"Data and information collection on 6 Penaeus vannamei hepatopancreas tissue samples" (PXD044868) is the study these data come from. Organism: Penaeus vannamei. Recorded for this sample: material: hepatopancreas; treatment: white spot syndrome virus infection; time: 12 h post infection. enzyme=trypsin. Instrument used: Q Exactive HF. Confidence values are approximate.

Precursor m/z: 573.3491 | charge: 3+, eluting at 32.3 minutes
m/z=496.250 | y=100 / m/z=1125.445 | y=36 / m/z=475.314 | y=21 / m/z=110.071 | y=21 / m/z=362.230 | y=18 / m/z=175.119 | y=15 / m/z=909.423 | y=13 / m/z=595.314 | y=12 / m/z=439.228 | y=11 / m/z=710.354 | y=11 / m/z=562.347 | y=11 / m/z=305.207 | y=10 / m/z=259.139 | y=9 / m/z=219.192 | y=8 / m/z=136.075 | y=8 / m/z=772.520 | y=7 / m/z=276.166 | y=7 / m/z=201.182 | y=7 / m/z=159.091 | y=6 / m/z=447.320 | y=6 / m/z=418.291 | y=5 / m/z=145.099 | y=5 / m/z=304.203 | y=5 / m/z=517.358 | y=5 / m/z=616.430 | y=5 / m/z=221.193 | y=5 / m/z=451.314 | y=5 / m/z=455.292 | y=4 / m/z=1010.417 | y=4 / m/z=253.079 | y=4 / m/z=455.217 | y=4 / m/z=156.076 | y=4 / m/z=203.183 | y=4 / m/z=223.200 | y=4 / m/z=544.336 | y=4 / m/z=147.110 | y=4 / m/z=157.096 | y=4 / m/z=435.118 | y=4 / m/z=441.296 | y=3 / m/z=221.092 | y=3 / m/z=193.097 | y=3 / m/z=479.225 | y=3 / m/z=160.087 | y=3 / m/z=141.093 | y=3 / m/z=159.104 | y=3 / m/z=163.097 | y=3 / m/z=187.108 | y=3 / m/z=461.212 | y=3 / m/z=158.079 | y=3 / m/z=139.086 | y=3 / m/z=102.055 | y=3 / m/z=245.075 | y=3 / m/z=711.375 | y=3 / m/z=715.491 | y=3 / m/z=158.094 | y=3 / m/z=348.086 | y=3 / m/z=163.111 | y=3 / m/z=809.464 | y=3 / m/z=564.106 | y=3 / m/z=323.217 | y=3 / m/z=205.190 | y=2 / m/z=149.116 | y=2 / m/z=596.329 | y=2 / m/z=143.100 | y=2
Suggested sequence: [+304.2054]-IVVVGHVDSGK[+304.2054]
Assignment confidence: likely, 80%
Measured neutral mass: 1717.025 Da
Fragment assignments:
110.07	immonium H
418.29	b1
451.31	y1
455.29	b6++
517.36	b2
562.35	b8++
616.43	b3
715.49	b4
772.52	b5
809.46	y5